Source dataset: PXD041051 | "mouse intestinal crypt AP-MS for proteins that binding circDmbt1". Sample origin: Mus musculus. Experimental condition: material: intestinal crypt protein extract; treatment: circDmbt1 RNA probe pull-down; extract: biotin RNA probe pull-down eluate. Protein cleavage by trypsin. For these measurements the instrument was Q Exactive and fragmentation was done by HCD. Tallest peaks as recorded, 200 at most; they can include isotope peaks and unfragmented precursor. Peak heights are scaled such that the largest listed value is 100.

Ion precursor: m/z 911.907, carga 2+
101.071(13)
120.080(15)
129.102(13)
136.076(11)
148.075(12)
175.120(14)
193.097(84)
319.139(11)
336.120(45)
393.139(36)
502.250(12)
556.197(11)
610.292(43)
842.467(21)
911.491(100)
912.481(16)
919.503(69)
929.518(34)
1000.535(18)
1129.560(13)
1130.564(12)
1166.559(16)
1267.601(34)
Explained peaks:
mz,ion
136.076,imm(Y)
175.120,y(1)
193.097,a(1)
336.120,b(2)
393.139,b(3)
556.197,b(4)
610.292,y(5)
919.503,y(8)
1166.559,y(10)
1267.601,y(11)
Peptide: [+57.0215]-YDGYTSC[+57.0215]PLVTGYNR (75%)
Observed mass: 1821.799 Da